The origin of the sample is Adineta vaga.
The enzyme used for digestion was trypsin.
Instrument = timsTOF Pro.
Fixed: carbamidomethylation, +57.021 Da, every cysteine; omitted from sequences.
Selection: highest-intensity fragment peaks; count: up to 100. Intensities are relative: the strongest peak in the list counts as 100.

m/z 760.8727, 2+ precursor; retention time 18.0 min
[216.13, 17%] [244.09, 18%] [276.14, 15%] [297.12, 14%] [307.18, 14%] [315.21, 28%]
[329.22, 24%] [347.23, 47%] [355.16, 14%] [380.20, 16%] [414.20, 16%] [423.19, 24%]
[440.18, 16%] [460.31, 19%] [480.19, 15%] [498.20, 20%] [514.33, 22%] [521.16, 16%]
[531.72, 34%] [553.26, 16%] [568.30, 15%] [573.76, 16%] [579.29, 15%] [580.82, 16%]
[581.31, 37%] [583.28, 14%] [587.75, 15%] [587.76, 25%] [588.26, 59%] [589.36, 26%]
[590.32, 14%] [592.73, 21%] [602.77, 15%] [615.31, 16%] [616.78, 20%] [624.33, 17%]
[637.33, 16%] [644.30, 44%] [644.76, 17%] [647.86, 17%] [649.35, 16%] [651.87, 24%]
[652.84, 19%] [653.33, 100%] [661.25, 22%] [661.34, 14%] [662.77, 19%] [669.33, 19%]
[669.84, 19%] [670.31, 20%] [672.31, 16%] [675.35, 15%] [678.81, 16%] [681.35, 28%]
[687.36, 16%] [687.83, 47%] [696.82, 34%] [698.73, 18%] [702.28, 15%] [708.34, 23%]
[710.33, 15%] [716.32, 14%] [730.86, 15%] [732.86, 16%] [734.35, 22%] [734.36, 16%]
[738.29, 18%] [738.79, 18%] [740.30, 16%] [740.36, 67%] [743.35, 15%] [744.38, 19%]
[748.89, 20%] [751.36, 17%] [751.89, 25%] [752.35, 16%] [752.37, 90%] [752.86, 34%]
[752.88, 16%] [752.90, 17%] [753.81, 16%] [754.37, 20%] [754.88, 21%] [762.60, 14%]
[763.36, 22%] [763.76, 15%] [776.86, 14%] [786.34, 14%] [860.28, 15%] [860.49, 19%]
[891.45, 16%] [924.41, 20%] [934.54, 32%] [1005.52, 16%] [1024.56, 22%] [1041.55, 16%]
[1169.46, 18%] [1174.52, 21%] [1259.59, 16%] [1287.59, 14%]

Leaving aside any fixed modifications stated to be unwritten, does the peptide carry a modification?
No, nothing to report.

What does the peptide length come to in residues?
Peptide length = 13 residues.

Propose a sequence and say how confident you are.
SEGSHYRDELLSK, 0.99

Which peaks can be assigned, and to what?
  216.13 y2-H2O
  329.22 y3-H2O
  347.23 y3
  460.31 y4
  480.19 b5-H2O
  498.20 b5
  580.82 y9^2+
  587.76 b10^2+
  589.36 y5
  615.31 y10-H2O^2+
  624.33 y10^2+
  644.30 b11^2+
  652.84 y11^2+
  661.25 b6
  678.81 b12-H2O^2+
  687.36 y6-NH3
  687.83 b12^2+
  708.34 y12-H2O^2+
  752.37 prec-NH3^2+
  860.49 y7
  1005.52 y8-H2O
  1174.52 b10
  1287.59 b11

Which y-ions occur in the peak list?
y3, y4, y5, y7, y9, y10 and y11.

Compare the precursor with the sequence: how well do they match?
m/z calculated: 760.8706. Resulting error: +2.7 ppm.